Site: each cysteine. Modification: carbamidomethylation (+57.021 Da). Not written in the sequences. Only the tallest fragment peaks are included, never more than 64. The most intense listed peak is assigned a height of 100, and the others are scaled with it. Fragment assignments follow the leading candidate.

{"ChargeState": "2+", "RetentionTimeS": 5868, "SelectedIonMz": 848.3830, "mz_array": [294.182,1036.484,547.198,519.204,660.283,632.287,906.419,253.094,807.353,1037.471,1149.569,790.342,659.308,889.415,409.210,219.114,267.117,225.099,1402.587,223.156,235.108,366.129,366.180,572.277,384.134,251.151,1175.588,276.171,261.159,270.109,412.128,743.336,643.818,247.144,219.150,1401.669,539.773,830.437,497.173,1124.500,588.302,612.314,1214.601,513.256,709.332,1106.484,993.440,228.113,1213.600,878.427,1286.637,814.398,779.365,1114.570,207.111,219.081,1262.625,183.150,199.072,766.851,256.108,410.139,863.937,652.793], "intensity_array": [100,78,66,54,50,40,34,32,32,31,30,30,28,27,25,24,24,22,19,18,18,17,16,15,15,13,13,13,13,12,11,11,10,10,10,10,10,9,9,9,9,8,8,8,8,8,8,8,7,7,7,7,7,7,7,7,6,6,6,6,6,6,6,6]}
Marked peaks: y2 +FK at 294.182, y3 +D at 409.210, y4 +Y at 572.277, y5 +S at 659.308, y6 +M at 790.342, y7 +V at 889.415, y8 +F at 1036.484, y9 +I at 1149.569, y10 +H at 1286.637, y10^2 at 643.818, y12^2 +MD at 766.851, b3 +YMD at 410.139, b4 +H at 547.198, b5 +I at 660.283, b6 +F at 807.353, b7 +V at 906.419, b8 +M at 1037.471, b9 +S at 1124.500, b11 +YD at 1402.587, y2-H2O at 276.171, b9-H2O at 1106.484, a2 at 267.117, a4 at 519.204, a5 at 632.287, a7 at 878.427, int. MS at 219.081, int. FV-CO at 219.150, int. HI-CO at 223.156, int. DH-CO at 225.099, int. FV at 247.144, int. HI at 251.151, int. DH at 253.094, int. IF at 261.159, int. SYD at 366.129, int. DHI at 366.180, int. MDH at 384.134, int. MSYD at 497.173
Potential peptides:
1) YMDHIFVMSYDFK: confident
PTMs: none | Elemental formula: C80H110N16O21S2 | Theoretical neutral mass: 1694.7473 Da | Bond coverage: 10 of 12

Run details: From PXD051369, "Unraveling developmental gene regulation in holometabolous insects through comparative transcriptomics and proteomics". The analysed material came from Bombyx mori. Conditions of this sample: material: whole animal; time: pupa, day 3 post-pupation; stage: pupa. For digestion, trypsin was used. Recorded with HCD fragmentation (instrument: Orbitrap Exploris 480).